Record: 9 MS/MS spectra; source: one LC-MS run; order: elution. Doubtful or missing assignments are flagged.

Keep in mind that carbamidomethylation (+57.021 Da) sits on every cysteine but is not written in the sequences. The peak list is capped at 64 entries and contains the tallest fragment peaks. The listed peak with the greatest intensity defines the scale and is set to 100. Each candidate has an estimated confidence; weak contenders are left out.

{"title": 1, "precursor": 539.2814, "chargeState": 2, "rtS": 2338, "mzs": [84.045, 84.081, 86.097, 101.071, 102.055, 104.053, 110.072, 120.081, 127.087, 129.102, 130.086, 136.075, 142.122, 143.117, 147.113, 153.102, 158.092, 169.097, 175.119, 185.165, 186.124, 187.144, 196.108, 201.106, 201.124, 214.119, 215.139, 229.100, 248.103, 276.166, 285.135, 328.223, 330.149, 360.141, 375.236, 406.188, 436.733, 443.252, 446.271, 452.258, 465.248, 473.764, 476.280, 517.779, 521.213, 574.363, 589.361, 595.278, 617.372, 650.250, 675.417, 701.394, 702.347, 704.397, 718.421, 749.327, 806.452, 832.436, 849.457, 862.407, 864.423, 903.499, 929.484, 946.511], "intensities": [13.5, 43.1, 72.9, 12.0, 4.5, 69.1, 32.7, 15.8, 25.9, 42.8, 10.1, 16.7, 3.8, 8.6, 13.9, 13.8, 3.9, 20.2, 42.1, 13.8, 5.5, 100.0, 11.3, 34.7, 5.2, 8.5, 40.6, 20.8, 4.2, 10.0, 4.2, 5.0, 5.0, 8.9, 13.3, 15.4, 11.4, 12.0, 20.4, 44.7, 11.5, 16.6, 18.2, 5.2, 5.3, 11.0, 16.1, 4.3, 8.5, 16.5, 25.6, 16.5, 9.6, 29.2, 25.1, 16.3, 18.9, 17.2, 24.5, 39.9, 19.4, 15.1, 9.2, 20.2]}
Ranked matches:
* MPMTK[Carbamyl]ASIR | 0.90
Calculated mass: 1076.5471 Da; Mass error: +1.1 ppm
Assigned peaks: 86.097 [imm(L/I)] | 104.053 [imm(M)] | 175.119 [y1] | 201.106 [a2] | 718.421 [y6] | 849.457 [y7] | 229.100 [b2] | 446.271 [y4] | 946.511 [y8] | 832.436 [y7-NH3] | 473.764 [y8^2] | 701.394 [y6-NH3] | 375.236 [y3] | 465.248 [y8-NH3^2] | 929.484 [y8-NH3] | 360.141 [b3] | 617.372 [y5] | 330.149 [PMT internal] | 158.092 [y1-NH3]

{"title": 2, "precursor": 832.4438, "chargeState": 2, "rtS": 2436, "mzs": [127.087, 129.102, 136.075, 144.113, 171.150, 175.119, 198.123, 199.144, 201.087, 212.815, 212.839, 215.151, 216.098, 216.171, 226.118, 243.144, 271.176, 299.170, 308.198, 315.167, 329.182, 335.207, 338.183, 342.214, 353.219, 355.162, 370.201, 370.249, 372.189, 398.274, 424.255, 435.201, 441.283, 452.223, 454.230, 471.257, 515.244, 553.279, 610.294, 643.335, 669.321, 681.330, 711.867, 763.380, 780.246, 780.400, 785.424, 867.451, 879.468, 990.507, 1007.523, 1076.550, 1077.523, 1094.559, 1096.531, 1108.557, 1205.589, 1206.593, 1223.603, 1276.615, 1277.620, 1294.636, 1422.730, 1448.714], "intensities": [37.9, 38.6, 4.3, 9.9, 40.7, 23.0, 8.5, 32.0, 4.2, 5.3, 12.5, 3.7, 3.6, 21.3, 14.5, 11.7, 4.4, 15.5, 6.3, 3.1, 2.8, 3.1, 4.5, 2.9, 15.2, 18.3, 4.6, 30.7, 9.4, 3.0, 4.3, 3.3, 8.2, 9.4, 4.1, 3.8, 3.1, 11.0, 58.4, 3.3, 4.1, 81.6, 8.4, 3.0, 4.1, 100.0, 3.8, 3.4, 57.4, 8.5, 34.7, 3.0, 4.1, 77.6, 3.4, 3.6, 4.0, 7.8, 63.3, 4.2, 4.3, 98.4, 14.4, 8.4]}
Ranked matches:
* VVK[Carbamyl]AESQVVAGTNYR | 0.85
* [Carbamyl]-VVKAESQVVAGTNYR | 0.05
These differ only in where the modification sits.
Calculated mass: 1662.8689 Da; Mass error: +2.5 ppm
Assigned peaks for the first candidate: 780.400 [y7] | 1294.636 [y12] | 681.330 [y6] | 1094.559 [y10] | 1223.603 [y11] | 610.294 [y5] | 879.468 [y8] | 171.150 [a2] | 1007.523 [y9] | 199.144 [b2] | 370.249 [b3] | 175.119 [y1] | 353.219 [b3-NH3] | 243.144 [K[Carbamyl]A internal] | 553.279 [y4] | 452.223 [y3] | 372.189 [K[Carbamyl]AE internal] | 990.507 [y9-NH3] | 1448.714 [y13-NH3] | 441.283 [b4] | 338.183 [y2] | 271.176 [VK[Carbamyl] internal] | 424.255 [b4-NH3] | 1277.620 [y12-NH3] | 136.075 [imm(Y)] | 201.087 [AE internal] | 1077.523 [y10-NH3] | 1205.589 [y11-H2O] | 471.257 [VK[Carbamyl]AE internal] | 215.151 [K[Carbamyl]A-CO internal] | 216.098 [SQ internal] | 867.451 [b8-NH3] | 435.201 [y3-NH3] | 315.167 [SQV internal] | 1076.550 [y10-H2O] | 763.380 [y7-NH3] | 342.214 [VK[Carbamyl]A internal] | 329.182 [VAGT internal]

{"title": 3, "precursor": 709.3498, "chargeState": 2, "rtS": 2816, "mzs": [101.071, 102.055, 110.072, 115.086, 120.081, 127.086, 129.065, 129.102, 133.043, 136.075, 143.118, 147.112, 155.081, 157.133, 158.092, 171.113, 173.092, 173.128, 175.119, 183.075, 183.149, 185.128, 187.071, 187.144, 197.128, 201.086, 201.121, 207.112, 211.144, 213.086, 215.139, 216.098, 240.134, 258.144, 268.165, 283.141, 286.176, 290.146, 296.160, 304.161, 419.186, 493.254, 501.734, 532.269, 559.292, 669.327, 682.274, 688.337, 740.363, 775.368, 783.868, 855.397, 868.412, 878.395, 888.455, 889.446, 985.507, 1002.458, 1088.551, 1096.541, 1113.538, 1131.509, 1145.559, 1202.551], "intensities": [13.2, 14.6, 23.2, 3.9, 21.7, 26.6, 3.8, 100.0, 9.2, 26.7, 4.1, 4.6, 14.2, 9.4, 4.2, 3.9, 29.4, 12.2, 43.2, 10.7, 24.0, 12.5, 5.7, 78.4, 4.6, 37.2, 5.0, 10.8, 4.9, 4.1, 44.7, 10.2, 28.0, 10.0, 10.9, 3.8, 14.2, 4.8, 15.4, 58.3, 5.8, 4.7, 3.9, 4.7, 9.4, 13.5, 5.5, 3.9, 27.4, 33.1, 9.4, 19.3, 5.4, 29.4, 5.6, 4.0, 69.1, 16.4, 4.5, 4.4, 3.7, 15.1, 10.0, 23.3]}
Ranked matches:
* TLAEFDAHIDER picked at isotope +1 | 0.90
Calculated mass: 1415.6681 Da
Assigned peaks: 187.144 [a2] | 304.161 [y2] | 215.139 [b2] | 175.119 [y1] | 740.363 [y6] | 1202.551 [y10] | 110.072 [imm(H)] | 120.081 [imm(F)] | 855.397 [y7] | 1002.458 [y8] | 1131.509 [y9] | 102.055 [imm(E)] | 286.176 [b3] | 669.327 [y5] | 268.165 [b3-H2O] | 419.186 [y3] | 532.269 [y4] | 197.128 [b2-H2O] | 158.092 [y1-NH3] | 501.734 [y8^2] | 1113.538 [b10]

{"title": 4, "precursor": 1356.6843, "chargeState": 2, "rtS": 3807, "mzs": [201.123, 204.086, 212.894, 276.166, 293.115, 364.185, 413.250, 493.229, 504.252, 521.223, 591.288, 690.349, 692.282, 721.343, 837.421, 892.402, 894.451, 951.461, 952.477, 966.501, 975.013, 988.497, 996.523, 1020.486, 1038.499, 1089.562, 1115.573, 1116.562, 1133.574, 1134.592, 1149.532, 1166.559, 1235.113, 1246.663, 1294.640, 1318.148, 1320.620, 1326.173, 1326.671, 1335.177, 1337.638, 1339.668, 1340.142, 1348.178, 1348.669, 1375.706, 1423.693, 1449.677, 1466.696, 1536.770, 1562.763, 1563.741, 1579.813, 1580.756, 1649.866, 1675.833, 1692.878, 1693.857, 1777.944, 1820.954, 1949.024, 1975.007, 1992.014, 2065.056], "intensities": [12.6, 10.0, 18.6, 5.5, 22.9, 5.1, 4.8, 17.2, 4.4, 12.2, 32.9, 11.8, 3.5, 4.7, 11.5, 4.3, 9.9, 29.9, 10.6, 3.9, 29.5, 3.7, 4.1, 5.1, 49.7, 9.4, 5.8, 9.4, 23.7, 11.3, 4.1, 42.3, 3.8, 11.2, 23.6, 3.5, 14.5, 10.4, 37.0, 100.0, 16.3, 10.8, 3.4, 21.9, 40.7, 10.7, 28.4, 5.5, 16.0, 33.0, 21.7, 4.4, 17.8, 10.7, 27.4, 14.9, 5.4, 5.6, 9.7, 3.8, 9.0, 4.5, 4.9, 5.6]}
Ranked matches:
* TVYELDGNKLLEK[Carbamyl]QSGGFVSNNTR | 0.90
Calculated mass: 2711.3515 Da; Mass error: +0.9 ppm
Assigned peaks: 1038.499 [y10] | 1166.559 [y11] | 1348.669 [precursor-NH3^2 M+1] | 591.288 [y5] | 951.461 [y9] | 1133.574 [b10] | 293.115 [YE internal] | 1348.178 [precursor-NH3^2] | 1562.763 [y14-NH3] | 1579.813 [y14] | 493.229 [b4] | 1337.638 [y12] | 1466.696 [y13] | 1675.833 [y15-NH3] | 1320.620 [y12-NH3] | 201.123 [b2] | 521.223 [YELD internal] | 690.349 [y6] | 837.421 [y7] | 1246.663 [b11] | 1375.706 [b12] | 894.451 [y8] | 1116.562 [b10-NH3] | 1115.573 [b10-H2O] | 276.166 [y2] | 1449.677 [y13-NH3] | 1692.878 [y15] | 364.185 [b3] | 1020.486 [b9] | 1992.014 [y18] | 413.250 [GNKL internal] | 721.343 [b6] | 1975.007 [y18-NH3] | 504.252 [y4] | 892.402 [b8] | 1149.532 [y11-NH3] | 996.523 [y18^2] | 1820.954 [y16]

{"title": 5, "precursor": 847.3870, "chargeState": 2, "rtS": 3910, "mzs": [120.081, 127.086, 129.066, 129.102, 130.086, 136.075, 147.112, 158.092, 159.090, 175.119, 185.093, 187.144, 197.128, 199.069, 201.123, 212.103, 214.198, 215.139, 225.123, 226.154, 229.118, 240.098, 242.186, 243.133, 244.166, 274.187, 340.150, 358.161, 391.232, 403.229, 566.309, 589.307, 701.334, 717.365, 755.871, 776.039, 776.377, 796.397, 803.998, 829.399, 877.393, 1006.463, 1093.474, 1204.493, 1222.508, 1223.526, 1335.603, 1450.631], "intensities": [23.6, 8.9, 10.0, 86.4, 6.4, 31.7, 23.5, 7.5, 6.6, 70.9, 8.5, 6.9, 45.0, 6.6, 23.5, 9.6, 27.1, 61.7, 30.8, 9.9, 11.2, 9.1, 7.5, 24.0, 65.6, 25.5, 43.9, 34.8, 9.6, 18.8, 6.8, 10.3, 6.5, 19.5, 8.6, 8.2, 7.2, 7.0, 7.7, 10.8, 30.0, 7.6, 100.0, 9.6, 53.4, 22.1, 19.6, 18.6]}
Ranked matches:
* EIDLESECQWEVR picked at isotope +1 | 0.99
Calculated mass: 1691.7461 Da
Assigned peaks: 1093.474 [y8] | 175.119 [y1] | 215.139 [a2] | 1222.508 [y9] | 340.150 [b3-H2O] | 358.161 [b3] | 225.123 [b2-H2O] | 877.393 [y6] | 274.187 [y2] | 243.133 [b2] | 201.123 [ID-CO internal] | 1335.603 [y10] | 717.365 [y5] | 403.229 [y3] | 1450.631 [y11] | 229.118 [ID internal] | 589.307 [y4] | 1204.493 [y9-H2O] | 158.092 [y1-NH3] | 159.090 [imm(W)]

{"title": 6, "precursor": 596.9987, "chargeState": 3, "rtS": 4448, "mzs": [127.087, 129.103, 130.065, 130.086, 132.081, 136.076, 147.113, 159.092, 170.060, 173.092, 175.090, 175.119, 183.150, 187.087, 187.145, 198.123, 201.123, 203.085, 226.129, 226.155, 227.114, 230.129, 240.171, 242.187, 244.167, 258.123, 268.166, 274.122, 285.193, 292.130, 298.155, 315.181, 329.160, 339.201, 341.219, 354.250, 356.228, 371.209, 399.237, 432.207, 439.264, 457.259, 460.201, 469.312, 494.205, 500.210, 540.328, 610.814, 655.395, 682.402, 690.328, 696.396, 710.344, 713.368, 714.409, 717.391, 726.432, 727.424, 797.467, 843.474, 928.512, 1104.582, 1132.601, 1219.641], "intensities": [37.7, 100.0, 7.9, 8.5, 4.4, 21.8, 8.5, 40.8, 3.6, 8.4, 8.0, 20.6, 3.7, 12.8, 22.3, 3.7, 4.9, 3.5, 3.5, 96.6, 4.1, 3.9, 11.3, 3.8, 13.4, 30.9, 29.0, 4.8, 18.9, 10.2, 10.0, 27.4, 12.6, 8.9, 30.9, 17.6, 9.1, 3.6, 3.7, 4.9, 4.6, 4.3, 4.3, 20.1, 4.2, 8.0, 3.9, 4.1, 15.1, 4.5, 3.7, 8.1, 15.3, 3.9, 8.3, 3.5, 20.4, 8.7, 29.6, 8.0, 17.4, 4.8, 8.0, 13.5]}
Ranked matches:
* LK[Carbamyl]ATISGFMAAWKPKP | 0.80
* [Carbamyl]-LKATISGFMAAWKPKP | 0.10
These differ only in where the modification sits.
Assigned peaks for the first candidate: 226.155 [y2-H2O] | 159.092 [imm(W)] | 341.219 [y3] | 797.467 [y7] | 268.166 [b2-NH3] | 726.432 [y6] | 469.312 [y4] | 285.193 [b2] | 354.250 [KPK internal] | 928.512 [y8] | 655.395 [y5] | 1219.641 [y11] | 244.167 [y2] | 329.160 [AAW internal] | 292.130 [SGF internal] | 356.228 [b3] | 339.201 [b3-NH3] | 714.409 [b7] | 696.396 [b7-H2O] | 843.474 [b8-H2O] | 1132.601 [y10] | 274.122 [MAA internal] | 439.264 [b4-H2O] | 460.201 [MAAW internal] | 457.259 [AAWK internal] | 540.328 [WKPK internal] | 399.237 [y7^2] | 717.391 [y13^2]

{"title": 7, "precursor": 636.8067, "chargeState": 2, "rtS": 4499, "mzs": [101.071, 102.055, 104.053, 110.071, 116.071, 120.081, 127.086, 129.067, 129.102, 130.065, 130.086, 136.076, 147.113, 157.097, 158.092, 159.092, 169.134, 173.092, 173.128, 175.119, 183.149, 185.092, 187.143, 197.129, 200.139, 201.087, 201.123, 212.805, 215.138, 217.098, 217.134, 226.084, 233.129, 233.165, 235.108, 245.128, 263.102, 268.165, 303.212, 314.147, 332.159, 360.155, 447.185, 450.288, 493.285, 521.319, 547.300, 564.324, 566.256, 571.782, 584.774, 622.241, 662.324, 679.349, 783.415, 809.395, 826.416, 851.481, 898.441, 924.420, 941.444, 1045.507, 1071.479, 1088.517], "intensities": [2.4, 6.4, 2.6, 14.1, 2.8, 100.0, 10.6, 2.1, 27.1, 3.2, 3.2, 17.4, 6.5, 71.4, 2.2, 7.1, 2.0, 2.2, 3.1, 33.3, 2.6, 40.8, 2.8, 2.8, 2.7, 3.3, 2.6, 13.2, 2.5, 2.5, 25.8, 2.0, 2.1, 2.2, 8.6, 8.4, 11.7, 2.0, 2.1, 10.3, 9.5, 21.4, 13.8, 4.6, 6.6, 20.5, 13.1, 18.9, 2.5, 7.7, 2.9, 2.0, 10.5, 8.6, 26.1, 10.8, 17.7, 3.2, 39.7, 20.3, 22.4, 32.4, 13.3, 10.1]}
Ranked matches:
* SPFDFDAFK[Carbamyl]R | 0.80
Assigned peaks: 120.081 [imm(F)] | 157.097 [a2] | 185.092 [b2] | 175.119 [y1] | 217.134 [PF-CO internal] | 941.444 [y7] | 360.155 [PFD internal] | 924.420 [y7-NH3] | 564.324 [y4] | 826.416 [y6] | 447.185 [b4] | 1071.479 [y8-NH3] | 547.300 [y4-NH3] | 263.102 [FD internal] | 809.395 [y6-NH3] | 662.324 [y5-NH3] | 314.147 [b3-H2O] | 1088.517 [y8] | 332.159 [b3] | 679.349 [y5] | 235.108 [FD-CO internal] | 245.128 [PF internal] | 493.285 [y3] | 584.774 [y9-NH3^2] | 158.092 [y1-NH3]

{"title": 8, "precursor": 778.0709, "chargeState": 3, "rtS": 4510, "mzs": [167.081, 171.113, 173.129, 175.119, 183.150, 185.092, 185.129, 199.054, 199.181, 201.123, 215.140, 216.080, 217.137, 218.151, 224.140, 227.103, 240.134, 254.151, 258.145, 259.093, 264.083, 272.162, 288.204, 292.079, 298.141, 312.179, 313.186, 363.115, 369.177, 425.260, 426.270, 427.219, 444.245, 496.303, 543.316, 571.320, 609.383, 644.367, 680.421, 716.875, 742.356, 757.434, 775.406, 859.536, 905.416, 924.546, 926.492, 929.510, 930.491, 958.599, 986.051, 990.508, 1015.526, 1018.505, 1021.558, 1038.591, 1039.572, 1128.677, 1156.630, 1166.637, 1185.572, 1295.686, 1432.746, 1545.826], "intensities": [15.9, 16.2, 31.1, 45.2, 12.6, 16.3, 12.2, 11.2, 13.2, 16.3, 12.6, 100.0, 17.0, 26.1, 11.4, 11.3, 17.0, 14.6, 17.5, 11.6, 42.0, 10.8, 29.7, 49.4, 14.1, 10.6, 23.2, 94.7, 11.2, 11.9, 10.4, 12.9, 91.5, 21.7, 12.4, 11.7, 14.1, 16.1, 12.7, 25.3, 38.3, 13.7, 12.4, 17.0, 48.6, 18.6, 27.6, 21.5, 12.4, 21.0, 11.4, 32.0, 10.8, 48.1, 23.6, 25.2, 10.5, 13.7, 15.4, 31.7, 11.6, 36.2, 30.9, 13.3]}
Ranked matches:
* MLPREDYIPSIEELTVPEAK picked at isotope +2 | 0.90
Calculated mass: 2329.1875 Da
Assigned peaks: 444.245 [y4] | 905.416 [b7] | 1018.505 [b8] | 742.356 [b6] | 1295.686 [y12-NH3] | 990.508 [a8] | 218.151 [y2] | 217.137 [a2] | 201.123 [y2-NH3] | 644.367 [y6] | 298.141 [PEA internal] | 757.434 [y7] | 427.219 [y4-NH3] | 543.316 [y5] | 1185.572 [b10-NH3] | 1015.526 [y9] | 272.162 [y5^2]

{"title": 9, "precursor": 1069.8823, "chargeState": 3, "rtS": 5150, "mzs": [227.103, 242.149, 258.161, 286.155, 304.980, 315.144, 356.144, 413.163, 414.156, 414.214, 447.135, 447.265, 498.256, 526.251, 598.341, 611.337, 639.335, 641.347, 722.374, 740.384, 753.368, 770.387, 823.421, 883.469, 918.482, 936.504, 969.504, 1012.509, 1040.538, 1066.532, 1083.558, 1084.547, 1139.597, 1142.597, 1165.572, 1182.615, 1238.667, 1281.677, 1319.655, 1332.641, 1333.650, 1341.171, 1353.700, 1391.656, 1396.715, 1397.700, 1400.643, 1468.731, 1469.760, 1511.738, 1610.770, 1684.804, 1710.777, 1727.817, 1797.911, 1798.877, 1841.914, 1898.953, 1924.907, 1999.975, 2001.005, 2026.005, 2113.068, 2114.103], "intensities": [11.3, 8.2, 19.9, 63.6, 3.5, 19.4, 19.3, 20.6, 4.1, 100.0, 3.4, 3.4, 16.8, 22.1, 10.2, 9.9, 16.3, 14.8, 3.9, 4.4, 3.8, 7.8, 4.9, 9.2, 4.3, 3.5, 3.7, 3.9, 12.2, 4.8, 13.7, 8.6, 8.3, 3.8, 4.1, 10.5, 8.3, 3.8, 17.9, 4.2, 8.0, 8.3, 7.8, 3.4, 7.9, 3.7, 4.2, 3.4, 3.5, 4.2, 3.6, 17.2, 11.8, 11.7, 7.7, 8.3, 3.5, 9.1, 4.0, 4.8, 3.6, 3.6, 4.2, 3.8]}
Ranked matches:
* HYLNIIGEAELLSFHDVQIVNAMYKCK picked at isotope +2 | 0.50
Assigned peaks: 414.214 [b3] | 641.347 [b5] | 1040.538 [b18^2] | 1396.715 [y24^2] | 1353.700 [y11] | 1468.731 [y12]

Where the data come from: Species: Dreissena polymorpha. Digestion: trypsin. The mass spectrometer used for acquisition was Q Exactive HF.